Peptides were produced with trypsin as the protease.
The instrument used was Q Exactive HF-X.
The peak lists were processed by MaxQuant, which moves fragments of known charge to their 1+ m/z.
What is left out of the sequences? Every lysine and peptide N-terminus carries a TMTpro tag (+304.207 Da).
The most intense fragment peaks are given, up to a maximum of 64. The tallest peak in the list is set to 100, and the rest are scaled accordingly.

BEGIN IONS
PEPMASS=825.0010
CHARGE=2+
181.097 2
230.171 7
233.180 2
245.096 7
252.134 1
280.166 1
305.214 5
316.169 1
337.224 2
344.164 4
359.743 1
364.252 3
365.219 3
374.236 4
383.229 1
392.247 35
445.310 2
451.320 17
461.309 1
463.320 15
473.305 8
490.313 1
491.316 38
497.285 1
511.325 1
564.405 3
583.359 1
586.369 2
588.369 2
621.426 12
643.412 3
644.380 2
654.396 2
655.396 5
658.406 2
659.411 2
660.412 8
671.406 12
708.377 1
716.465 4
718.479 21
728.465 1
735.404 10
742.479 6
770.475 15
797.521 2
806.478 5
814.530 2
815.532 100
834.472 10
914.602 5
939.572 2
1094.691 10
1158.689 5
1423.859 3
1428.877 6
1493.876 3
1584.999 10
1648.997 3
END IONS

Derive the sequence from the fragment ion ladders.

The precursor sits at m/z 825.0010 with charge 2+, so the neutral mass is 1647.987 Da.

y series, read from the C-terminus, starting from water plus a proton (19.018):
y1 451.320: +432.302 = K(+304.21)
y2 564.405: +113.085 = L/I
y3 621.426: +57.021 = G
y4 718.479: +97.053 = P
y5 815.532: +97.053 = P
y6 914.602: +99.070 = V
y8 1158.689: +244.087 = tentatively D + E, or M(+15.99) + P, order unknown
Step from the last y ion to MH+: 490.31 = tentatively W, or S + V, after taking off the terminal +304.21, order unknown

b ions read from the N-terminal end; the starting point is a proton (1.007):
b1 392.247: +391.240 = S with the terminal +304.21
b2 491.316: +99.069 = V
b3 588.369: +97.053 = P
b4 735.404: +147.035 = M(+15.99)
b5 834.472: +99.068 = V

The assignment is SVPM(+15.99)VPPGIK, and calculation gives its mass as 1647.988 Da. The steps do not tell L from I, so the letters chosen there are not shown by the ladders.

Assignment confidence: 0.99
Labelled peaks:
  451.320 y(1)
  564.405 y(2)
  621.426 y(3)
  718.479 y(4)
  815.532 y(5)
  914.602 y(6)
  1158.689 y(8)
  392.247 b(1)
  491.316 b(2)
  588.369 b(3)
  735.404 b(4)
  834.472 b(5)
  1094.691 y(8)-64
  473.305 b(2)-18
  671.406 b(4)-64
  770.475 b(5)-64
  364.252 a(1)
  463.320 a(2)
  806.478 a(5)
  1648.997 p
  245.096 internal PM(+15.99)
  252.134 internal PPG
  344.164 internal VPM(+15.99)
  365.219 internal PPGI
  305.214 intact tag